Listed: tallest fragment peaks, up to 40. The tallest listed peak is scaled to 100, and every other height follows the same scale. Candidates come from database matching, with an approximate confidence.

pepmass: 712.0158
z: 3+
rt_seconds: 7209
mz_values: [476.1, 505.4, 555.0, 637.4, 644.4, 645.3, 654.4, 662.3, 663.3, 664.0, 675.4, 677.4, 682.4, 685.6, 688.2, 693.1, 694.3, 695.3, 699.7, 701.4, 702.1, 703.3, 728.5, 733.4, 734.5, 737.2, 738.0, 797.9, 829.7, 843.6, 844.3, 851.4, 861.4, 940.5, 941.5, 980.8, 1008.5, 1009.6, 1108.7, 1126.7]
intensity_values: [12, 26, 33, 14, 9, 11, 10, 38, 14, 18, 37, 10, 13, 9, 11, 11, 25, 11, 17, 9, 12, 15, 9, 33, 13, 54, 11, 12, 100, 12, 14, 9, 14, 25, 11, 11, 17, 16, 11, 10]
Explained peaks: y4 (476.1); y5 (662.3); y6 (733.4); y7 (861.4); y8 (1008.5); y11^2+ (654.4); b8 (940.5); b10 (1126.7); b11^2+ (637.4); b12^2+ (701.4); b13^2+ (737.2); b14^2+ (829.7); y5-H2O or y17^3+ (644.4); y11-H2O^2+ or y5-NH3 (645.3); y5 isotope (663.3); y6 isotope (734.5); b8 isotope (941.5)
Peptide: [Carbamidomethyl]-FSDHVALLSVFQAWDDAR
How sure: 20%
Other candidates: FSDH[Carbamidomethyl]VALLSVFQAWDDAR (15%)
The peaks do not settle the modification site.
Precursor neutral mass: 2133.026 Da

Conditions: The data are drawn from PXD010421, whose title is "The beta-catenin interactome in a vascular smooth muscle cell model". The sample was sourced from Rattus norvegicus. The sample: strain: A10 (ATCC CRL-1476); material: aortic vascular smooth muscle cells; medium: high glucose DMEM with 10% fetal bovine serum; treatment: anti-beta-catenin antibody pull-down; extract: immunoprecipitate eluate. Digested with trypsin. The instrument was LTQ Orbitrap Elite, and the fragmentation method was CID. Low-resolution MS/MS; allow 0.5 m/z on fragment masses.